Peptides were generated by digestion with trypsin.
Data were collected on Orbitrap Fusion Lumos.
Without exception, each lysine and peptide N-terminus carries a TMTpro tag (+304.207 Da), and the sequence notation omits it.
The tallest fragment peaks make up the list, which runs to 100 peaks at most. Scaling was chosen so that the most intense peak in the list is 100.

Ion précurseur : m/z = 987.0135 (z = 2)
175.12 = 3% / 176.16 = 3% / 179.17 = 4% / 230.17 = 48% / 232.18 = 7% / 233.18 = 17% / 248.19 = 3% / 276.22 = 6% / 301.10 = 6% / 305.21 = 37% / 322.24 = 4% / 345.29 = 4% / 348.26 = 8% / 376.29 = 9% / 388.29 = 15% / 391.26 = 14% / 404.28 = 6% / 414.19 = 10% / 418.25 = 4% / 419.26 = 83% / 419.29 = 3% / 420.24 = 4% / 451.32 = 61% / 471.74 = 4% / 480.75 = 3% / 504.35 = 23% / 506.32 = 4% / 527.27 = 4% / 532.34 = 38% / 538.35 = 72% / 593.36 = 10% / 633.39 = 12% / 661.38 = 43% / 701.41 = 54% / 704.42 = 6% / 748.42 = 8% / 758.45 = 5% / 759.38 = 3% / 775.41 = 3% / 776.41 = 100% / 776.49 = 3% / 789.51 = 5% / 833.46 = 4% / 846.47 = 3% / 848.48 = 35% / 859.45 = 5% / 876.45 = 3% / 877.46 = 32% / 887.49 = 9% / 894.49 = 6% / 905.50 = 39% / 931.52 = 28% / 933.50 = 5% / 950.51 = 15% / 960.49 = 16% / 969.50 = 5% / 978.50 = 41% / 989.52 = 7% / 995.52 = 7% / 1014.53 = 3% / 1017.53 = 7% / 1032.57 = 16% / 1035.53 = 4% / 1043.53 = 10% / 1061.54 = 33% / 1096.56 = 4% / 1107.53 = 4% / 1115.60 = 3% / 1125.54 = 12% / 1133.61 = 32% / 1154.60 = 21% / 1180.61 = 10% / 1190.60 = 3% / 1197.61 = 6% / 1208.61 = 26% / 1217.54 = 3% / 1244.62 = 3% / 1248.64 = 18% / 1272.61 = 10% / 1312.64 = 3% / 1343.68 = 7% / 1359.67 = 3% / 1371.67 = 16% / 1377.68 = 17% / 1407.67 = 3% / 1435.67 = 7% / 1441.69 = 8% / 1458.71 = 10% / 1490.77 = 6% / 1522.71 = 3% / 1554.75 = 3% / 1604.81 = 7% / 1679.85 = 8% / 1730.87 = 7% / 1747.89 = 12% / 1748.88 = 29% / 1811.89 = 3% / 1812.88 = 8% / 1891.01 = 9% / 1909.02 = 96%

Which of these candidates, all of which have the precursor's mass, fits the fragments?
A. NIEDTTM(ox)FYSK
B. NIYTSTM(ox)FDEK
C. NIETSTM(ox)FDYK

Answer: A, NIEDTTM(ox)FYSK. b and y ions with a match: 20 for A, 6 for B and 11 for C.

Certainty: very high, 99%
Fragment ions: b4 = 776.41, b1 = 419.26, y2 = 538.35, y1 = 451.32, y3 = 701.41, b3 = 661.38, b6 = 978.50, b2 = 532.34, whole tag = 305.21, y4 = 848.48, b7-CH4SO = 1061.54, b5 = 877.46, y7-CH4SO = 1133.61, y5-CH4SO = 931.52, b8-CH4SO = 1208.61, a2 = 504.35, y8-CH4SO = 1248.64, y9-CH4SO = 1377.68, y6-CH4SO = 1032.57, b9-CH4SO = 1371.67, b6-H2O = 960.49, a6 = 950.51, a1 = 391.26, b7 = 1125.54, a3 = 633.39, b10-CH4SO = 1458.71, b8 = 1272.61, a4 = 748.42, y9 = 1441.69, b9 = 1435.67, y5 = 995.52, y7 = 1197.61, y10-CH4SO = 1490.77, b5-H2O = 859.45, y6 = 1096.56, b7-H2O = 1107.53, b10 = 1522.71, y8 = 1312.64, a9 = 1407.67, y10 = 1554.75, b4-NH3 = 759.38, a8 = 1244.62